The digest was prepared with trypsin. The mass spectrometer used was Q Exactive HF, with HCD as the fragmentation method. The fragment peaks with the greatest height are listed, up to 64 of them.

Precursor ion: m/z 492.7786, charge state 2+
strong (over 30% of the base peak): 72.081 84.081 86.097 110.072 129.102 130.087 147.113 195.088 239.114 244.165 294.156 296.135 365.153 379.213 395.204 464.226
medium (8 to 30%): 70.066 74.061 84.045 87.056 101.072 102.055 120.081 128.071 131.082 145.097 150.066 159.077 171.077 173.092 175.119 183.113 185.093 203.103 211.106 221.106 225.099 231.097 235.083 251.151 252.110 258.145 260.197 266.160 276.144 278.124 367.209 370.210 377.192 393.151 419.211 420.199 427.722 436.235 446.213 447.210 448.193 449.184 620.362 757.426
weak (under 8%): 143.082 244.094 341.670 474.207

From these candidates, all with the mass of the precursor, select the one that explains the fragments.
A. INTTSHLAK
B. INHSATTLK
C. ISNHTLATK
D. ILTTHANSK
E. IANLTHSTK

Choice B (INHSATTLK). b and y ions with a match: 4 for A, 6 for B, 2 for C, 2 for D and 2 for E.

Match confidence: 0.99
What each peak is: 74.061 (imm. T), 84.081 (imm. K-NH3), 86.097 (imm. L/I), 87.056 (imm. N), 110.072 (imm. H), 129.102 (y1-H2O), 130.087 (y1-NH3), 147.113 (y1), 211.106 (b2-NH3), 260.197 (y2), 278.124 (internal HSA-H2O), 296.135 (internal HSA), 370.210 (y7-H2O^2+), 379.213 (y7^2+), 427.722 (y8-NH3^2+), 436.235 (y8^2+), 620.362 (y6), 757.426 (y7)